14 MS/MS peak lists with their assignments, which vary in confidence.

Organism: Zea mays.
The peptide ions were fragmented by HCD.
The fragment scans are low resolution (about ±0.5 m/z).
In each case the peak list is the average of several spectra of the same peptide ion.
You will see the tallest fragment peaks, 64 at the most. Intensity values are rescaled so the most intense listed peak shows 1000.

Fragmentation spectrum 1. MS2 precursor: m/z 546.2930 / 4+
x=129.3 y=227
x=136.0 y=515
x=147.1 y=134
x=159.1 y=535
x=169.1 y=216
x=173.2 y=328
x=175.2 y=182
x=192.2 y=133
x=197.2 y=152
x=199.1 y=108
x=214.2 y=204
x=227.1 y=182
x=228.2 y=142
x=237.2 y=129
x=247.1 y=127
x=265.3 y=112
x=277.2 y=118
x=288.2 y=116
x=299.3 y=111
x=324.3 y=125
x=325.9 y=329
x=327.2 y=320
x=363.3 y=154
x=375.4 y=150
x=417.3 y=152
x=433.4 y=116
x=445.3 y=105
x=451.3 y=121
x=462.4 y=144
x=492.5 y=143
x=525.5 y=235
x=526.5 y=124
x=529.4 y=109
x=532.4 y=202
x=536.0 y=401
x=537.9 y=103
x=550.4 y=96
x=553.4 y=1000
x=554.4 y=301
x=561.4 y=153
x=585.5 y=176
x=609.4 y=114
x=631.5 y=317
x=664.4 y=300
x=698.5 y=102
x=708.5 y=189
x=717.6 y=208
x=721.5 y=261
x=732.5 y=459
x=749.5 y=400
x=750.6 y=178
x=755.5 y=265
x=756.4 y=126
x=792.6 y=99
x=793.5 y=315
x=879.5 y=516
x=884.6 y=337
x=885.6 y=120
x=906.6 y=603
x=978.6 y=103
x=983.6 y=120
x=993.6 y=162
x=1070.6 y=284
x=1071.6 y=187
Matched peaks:
| m/z | ion |
|---|---|
| 147.1 | y1 |
| 363.3 | y3 |
| 462.4 | y4 |
| 561.4 | y5 |
| 698.5 | y6 |
| 755.5 | y7 |
| 884.6 | y8 |
| 983.6 | y9 |
| 492.5 | y9++ |
| 1070.6 | y10 |
| 536.0 | y10++ |
| 585.5 | y11++ |
| 717.6 | y13++ |
| 327.2 | b3 |
| 553.4 | b5 |
| 277.2 | b5++ |
| 325.9 | b6++ |
| 749.5 | b7 |
| 375.4 | b7++ |
| 445.3 | y4-NH3 |
| 732.5 | b7-NH3 |
| 299.3 | a3 |
| 721.5 | a7 |
| 136.0 | immonium Y |
| 554.4 | b5 isotope |
| 750.6 | b7 isotope |
| 756.4 | y7 isotope |
| 885.6 | y8 isotope |
| 1071.6 | y10 isotope |
Putative peptide: ARVPEPVYTVSVEGHVVSEK
Estimated probability: 99%
Not ruled out: nothing close
Calculated mass: 2181.1430 Da

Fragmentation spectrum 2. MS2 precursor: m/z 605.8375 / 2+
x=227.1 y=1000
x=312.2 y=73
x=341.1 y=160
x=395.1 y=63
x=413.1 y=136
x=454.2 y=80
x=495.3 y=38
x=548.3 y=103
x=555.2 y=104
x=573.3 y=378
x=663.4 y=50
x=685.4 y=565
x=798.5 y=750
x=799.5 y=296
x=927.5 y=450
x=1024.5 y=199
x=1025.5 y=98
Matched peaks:
| m/z | ion |
|---|---|
| 685.4 | y6 |
| 798.5 | y7 |
| 927.5 | y8 |
| 1024.5 | y9 |
| 548.3 | y10++ |
| 413.1 | b4 |
| 555.2 | y5-NH3 |
| 395.1 | b4-H2O |
| 799.5 | y7 isotope |
| 1025.5 | y9 isotope |
Putative peptide: DAPELLPNLTK
Estimated probability: 99%
Not ruled out: nothing close
Calculated mass: 1209.6605 Da

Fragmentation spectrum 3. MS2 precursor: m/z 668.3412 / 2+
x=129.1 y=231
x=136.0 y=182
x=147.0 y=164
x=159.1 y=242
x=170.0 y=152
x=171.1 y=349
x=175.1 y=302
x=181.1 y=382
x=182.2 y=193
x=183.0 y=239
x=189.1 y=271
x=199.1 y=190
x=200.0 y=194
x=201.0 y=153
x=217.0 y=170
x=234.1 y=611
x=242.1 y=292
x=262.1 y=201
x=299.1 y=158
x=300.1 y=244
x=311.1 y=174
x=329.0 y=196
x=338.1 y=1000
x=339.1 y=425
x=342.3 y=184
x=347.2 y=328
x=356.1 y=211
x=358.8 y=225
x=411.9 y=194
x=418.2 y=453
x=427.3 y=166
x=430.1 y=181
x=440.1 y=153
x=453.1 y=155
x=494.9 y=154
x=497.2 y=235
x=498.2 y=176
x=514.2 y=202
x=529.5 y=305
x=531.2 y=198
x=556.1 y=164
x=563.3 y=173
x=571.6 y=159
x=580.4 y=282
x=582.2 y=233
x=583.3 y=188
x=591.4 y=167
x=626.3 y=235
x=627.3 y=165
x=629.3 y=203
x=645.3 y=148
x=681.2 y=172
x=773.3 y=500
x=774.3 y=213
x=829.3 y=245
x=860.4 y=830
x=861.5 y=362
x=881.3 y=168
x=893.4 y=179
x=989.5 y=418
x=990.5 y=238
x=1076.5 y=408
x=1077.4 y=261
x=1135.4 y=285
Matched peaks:
| m/z | ion |
|---|---|
| 147.0 | y1 |
| 234.1 | y2 |
| 418.2 | y4 |
| 531.2 | y5 |
| 645.3 | y6 |
| 358.8 | y7++ |
| 773.3 | y8 |
| 860.4 | y9 |
| 989.5 | y10 |
| 1076.5 | y11 |
| 159.1 | b2 |
| 563.3 | b6 |
| 129.1 | y1-H2O |
| 217.0 | y2-NH3 |
| 514.2 | y5-NH3 |
| 242.1 | b3-H2O |
| 329.0 | b4-H2O |
| 347.2 | y3 or b4 |
| 774.3 | y8 isotope |
| 861.5 | y9 isotope |
| 990.5 | y10 isotope |
| 1077.4 | y11 isotope |
Putative peptide: ASTSESGANIAISK
Estimated probability: 99%
Not ruled out: nothing close
Calculated mass: 1334.6678 Da

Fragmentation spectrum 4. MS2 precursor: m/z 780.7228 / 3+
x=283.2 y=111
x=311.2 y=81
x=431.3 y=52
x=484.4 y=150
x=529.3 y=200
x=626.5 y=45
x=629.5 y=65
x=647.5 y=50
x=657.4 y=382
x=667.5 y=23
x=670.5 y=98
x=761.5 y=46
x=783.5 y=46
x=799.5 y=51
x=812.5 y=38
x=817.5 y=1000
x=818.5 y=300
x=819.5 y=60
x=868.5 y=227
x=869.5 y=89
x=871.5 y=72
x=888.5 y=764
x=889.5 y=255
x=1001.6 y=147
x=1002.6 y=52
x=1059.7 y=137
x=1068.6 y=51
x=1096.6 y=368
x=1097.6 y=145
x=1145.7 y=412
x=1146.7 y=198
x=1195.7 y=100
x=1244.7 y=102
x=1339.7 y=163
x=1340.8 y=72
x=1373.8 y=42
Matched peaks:
| m/z | ion |
|---|---|
| 817.5 | y8 |
| 888.5 | y9 |
| 1001.6 | y10 |
| 1145.7 | y12 |
| 1244.7 | y13 |
| 1373.8 | y14 |
| 529.3 | b5 |
| 657.4 | b6 |
| 868.5 | b9 |
| 484.4 | b10++ |
| 1096.6 | b11 |
| 1195.7 | b12 |
| 1339.7 | b14 |
| 670.5 | b14++ |
| 799.5 | y8-H2O |
| 871.5 | y9-NH3 |
| 783.5 | a8 |
| 1068.6 | a11 |
| 818.5 | y8 isotope |
| 869.5 | b9 isotope |
| 889.5 | y9 isotope |
| 1002.6 | y10 isotope |
| 1097.6 | b11 isotope |
| 1146.7 | y12 isotope |
| 1340.8 | b14 isotope |
Putative peptide: AGREDQPGGVEVSGLAGNTDLAAR
Estimated probability: 90%
Not ruled out: nothing close
Calculated mass: 2339.1466 Da

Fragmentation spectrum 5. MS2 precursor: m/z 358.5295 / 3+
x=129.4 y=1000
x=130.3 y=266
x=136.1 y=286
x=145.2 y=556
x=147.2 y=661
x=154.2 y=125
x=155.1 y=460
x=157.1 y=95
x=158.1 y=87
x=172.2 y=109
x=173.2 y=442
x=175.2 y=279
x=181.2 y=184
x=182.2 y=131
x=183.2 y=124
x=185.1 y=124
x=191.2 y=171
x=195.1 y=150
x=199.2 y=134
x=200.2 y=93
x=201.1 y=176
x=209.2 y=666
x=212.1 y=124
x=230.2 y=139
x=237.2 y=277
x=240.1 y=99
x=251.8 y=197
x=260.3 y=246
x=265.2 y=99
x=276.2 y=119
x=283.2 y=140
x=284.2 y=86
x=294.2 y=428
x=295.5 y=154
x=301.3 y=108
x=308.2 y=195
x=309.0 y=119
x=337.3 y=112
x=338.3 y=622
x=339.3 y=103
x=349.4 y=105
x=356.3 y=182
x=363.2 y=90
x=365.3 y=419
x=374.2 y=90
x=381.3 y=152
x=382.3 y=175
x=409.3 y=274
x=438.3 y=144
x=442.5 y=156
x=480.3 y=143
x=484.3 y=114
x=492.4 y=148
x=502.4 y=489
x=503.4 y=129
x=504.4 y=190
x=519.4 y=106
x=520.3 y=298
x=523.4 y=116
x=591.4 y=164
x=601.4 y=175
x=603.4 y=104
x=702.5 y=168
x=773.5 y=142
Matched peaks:
| m/z | ion |
|---|---|
| 147.2 | y1 |
| 294.2 | y2 |
| 365.3 | y3 |
| 502.4 | y4 |
| 601.4 | y5 |
| 702.5 | y6 |
| 773.5 | y7 |
| 173.2 | b2 |
| 237.2 | b5++ |
| 276.2 | y2-H2O |
| 484.3 | y4-H2O |
| 155.1 | b2-H2O |
| 283.2 | b3-H2O |
| 145.2 | a2 |
| 301.3 | b3 or y5++ |
| 503.4 | y4 isotope |
Putative peptide: ATQATVHAFK
Estimated probability: 99%
Not ruled out: nothing close
Calculated mass: 1072.5665 Da

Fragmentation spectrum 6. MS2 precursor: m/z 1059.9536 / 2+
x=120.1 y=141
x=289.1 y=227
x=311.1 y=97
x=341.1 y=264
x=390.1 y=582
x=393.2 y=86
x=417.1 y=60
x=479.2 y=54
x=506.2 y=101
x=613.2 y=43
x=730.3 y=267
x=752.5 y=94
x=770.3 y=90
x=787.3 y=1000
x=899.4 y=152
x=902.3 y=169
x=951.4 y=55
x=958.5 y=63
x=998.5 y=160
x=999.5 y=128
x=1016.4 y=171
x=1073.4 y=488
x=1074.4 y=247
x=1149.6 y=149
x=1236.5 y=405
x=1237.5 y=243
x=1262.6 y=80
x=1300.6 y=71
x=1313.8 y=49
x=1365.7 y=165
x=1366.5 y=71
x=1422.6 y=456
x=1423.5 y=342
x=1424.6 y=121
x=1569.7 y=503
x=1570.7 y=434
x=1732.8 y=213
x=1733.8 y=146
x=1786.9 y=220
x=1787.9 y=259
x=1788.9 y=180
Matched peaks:
| m/z | ion |
|---|---|
| 289.1 | y3 |
| 390.1 | y4 |
| 730.3 | y8 |
| 787.3 | y9 |
| 902.3 | y10 |
| 1016.4 | y11 |
| 1073.4 | y12 |
| 1236.5 | y13 |
| 1365.7 | y14 |
| 1422.6 | y15 |
| 1569.7 | y16 |
| 1732.8 | y17 |
| 770.3 | y9-NH3 |
| 120.1 | immonium F |
| 1074.4 | y12 isotope |
| 1237.5 | y13 isotope |
| 1366.5 | y14 isotope |
| 1423.5 | y15 isotope |
| 1570.7 | y16 isotope |
| 1733.8 | y17 isotope |
Putative peptide: ADTVYFGEYGNDGPGADTGGR
Estimated probability: 99%
Not ruled out: nothing close
Calculated mass: 2117.8926 Da

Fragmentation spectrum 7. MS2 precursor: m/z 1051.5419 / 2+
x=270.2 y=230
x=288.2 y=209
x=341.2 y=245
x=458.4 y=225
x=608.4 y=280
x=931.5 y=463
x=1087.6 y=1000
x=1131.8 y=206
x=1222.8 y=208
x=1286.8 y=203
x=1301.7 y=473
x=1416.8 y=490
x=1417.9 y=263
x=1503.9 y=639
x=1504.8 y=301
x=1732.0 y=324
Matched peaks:
| m/z | ion |
|---|---|
| 931.5 | y7 |
| 1087.6 | y9 |
| 1301.7 | y11 |
| 1416.8 | y12 |
| 1503.9 | y13 |
| 1732.0 | y15 |
| 1286.8 | b13 |
| 458.4 | a5 |
| 1417.9 | y12 isotope |
| 1504.8 | y13 isotope |
Putative peptide: ASLVDLSDTLGVDLYHVER
Estimated probability: 90%
Not ruled out: nothing close
Calculated mass: 2101.0691 Da

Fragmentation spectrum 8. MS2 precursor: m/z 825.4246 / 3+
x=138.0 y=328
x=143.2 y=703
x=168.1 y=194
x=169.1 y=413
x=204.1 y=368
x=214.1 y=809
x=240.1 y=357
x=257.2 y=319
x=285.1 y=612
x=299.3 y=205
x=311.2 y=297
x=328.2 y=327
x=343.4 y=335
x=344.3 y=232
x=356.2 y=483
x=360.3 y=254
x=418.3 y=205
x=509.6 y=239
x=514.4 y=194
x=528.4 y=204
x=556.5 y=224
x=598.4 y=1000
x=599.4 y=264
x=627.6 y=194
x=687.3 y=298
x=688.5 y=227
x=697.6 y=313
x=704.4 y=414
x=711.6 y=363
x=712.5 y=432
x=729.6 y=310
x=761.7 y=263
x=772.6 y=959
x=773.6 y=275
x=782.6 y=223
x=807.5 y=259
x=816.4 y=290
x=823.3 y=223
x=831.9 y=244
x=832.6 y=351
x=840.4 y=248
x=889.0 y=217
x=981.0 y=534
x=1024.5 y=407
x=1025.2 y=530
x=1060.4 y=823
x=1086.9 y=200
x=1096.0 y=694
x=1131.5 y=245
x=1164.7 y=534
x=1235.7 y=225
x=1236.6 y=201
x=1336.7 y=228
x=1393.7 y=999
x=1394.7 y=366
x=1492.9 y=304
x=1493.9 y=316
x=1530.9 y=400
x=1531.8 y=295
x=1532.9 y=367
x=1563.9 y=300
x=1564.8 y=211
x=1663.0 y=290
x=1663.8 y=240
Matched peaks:
| m/z | ion |
|---|---|
| 418.3 | y4 |
| 1235.7 | y13 |
| 1336.7 | y14 |
| 1393.7 | y15 |
| 697.6 | y15++ |
| 1563.9 | y17 |
| 782.6 | y17++ |
| 1663.0 | y18 |
| 831.9 | y18++ |
| 981.0 | y21++ |
| 1024.5 | y22++ |
| 1060.4 | y23++ |
| 1096.0 | y24++ |
| 1131.5 | y25++ |
| 214.1 | b3 |
| 285.1 | b4 |
| 356.2 | b5 |
| 514.4 | b7 |
| 143.2 | b2 or b4++ |
| 1164.7 | y12 or b27++ |
| 1236.6 | y13 isotope |
| 1394.7 | y15 isotope |
| 1564.8 | y17 isotope |
| 1663.8 | y18 isotope |
Putative peptide: AAAAAASGQIVAVGTAGSNASSSRPSSK
Estimated probability: 99%
Not ruled out: nothing close
Calculated mass: 2473.2521 Da

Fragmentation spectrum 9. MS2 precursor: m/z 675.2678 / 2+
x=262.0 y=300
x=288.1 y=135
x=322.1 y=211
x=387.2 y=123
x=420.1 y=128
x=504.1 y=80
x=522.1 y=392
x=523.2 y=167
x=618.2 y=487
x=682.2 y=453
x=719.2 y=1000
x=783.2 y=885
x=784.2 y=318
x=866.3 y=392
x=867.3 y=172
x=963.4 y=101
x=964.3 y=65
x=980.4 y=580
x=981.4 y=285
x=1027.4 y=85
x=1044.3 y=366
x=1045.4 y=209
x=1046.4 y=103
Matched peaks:
| m/z | ion |
|---|---|
| 322.1 | y2 |
| 522.1 | y4 |
| 682.2 | y5 |
| 783.2 | y6 |
| 1044.3 | y8 |
| 420.1 | b4 |
| 504.1 | y4-H2O |
| 1027.4 | y8-NH3 |
| 288.1 | b3-H2O |
| 523.2 | y4 isotope |
| 784.2 | y6 isotope |
| 1045.4 | y8 isotope |
Putative peptide: ASM[Oxidation]NFTC[Carbamidomethyl]AEM[Oxidation]R
Estimated probability: 99%
Not ruled out: nothing close
Calculated mass: 1348.5210 Da

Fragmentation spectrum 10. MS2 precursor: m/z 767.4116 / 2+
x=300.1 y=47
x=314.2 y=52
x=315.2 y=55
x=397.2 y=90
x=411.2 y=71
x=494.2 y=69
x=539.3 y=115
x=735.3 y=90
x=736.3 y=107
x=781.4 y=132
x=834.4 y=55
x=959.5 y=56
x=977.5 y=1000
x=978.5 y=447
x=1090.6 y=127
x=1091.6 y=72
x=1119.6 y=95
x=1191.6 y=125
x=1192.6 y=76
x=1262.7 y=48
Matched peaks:
| m/z | ion |
|---|---|
| 781.4 | y7 |
| 977.5 | y9 |
| 1090.6 | y10 |
| 1191.6 | y11 |
| 1262.7 | y12 |
| 959.5 | y9-H2O |
| 539.3 | b6-H2O |
| 735.3 | b8-H2O |
| 736.3 | b8-NH3 |
| 978.5 | y9 isotope |
| 1091.6 | y10 isotope |
| 1192.6 | y11 isotope |
Putative peptide: AEAATLPVLSFTGEK
Estimated probability: 90%
Not ruled out: nothing close
Calculated mass: 1532.8086 Da

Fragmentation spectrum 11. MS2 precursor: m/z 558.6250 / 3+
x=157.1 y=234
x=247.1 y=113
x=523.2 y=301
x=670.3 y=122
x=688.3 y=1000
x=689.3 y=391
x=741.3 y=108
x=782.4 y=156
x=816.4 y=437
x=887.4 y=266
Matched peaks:
| m/z | ion |
|---|---|
| 816.4 | y9 |
| 887.4 | y10 |
| 157.1 | y1-H2O |
| 523.2 | b5-H2O |
| 670.3 | b6-H2O or y7-H2O |
| 688.3 | y7 or b6 |
| 741.3 | b16-H2O++ or y8-H2O |
Putative peptide: DPQTVFVAGATGQAGVR
Estimated probability: 60%
Not ruled out: nothing close

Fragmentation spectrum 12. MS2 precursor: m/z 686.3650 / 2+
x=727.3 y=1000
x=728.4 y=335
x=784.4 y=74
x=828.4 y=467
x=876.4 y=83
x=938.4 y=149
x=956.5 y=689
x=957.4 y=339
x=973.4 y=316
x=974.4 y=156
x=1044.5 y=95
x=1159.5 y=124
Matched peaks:
| m/z | ion |
|---|---|
| 727.3 | y6 |
| 828.4 | y7 |
| 956.5 | y8 |
| 938.4 | y8-H2O |
| 728.4 | y6 isotope |
| 957.4 | y8 isotope |
Putative peptide: ASSGIQTPVEINR
Estimated probability: 90%
Not ruled out: nothing close
Calculated mass: 1370.7154 Da

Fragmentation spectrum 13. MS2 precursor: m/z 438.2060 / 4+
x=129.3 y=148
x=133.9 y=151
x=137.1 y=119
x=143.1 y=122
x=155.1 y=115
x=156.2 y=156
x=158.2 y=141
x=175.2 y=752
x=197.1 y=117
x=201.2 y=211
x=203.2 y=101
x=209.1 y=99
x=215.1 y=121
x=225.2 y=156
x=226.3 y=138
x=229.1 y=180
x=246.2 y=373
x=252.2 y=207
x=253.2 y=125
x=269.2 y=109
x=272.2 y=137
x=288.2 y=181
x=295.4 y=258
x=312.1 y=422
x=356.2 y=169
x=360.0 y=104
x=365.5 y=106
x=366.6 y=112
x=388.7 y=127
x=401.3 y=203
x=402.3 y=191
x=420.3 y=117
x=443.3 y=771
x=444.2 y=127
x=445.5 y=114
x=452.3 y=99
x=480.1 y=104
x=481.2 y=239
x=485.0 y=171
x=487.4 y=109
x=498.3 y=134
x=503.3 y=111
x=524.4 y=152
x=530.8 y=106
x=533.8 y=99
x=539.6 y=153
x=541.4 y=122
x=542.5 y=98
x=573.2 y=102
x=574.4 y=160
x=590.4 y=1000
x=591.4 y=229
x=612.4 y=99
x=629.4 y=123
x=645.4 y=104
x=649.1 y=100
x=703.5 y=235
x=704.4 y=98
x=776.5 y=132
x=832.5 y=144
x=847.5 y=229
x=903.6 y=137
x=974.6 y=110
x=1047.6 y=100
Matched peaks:
| m/z | ion |
|---|---|
| 175.2 | y1 |
| 312.1 | y2 |
| 443.3 | y3 |
| 590.4 | y4 |
| 703.5 | y5 |
| 832.5 | y6 |
| 903.6 | y7 |
| 452.3 | y7++ |
| 974.6 | y8 |
| 498.3 | b4 |
| 629.4 | b5 |
| 776.5 | b6 |
| 388.7 | b6++ |
| 847.5 | b7 |
| 1047.6 | b9 |
| 524.4 | b9++ |
| 158.2 | y1-NH3 |
| 246.2 | a2 |
| 444.2 | y3 isotope |
| 591.4 | y4 isotope |
| 704.4 | y5 isotope |
Putative peptide: C[Carbamidomethyl]LSHMFAAEIFMHR
Estimated probability: 99%
Not ruled out: nothing close
Calculated mass: 1748.7949 Da

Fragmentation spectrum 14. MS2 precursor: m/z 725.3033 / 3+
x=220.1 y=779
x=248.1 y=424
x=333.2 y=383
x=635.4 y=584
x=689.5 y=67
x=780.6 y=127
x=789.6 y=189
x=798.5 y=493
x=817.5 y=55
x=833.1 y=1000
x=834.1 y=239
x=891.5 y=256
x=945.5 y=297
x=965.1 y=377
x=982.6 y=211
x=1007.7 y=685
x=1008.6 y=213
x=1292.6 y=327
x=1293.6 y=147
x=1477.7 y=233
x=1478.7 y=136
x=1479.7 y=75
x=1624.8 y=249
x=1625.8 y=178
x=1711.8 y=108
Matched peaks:
| m/z | ion |
|---|---|
| 635.4 | y6 |
| 798.5 | y7 |
| 945.5 | y8 |
| 1292.6 | y11 |
| 789.6 | y13++ |
| 833.1 | y14++ |
| 1007.7 | y17++ |
| 248.1 | b2 |
| 220.1 | a2 |
| 780.6 | y13-H2O++ or y7-H2O |
| 1293.6 | y11 isotope |
Putative peptide: C[Carbamidomethyl]SFDSERPSYFYC[Carbamidomethyl]GDVGK
Estimated probability: 90%
Not ruled out: nothing close
Calculated mass: 2172.8881 Da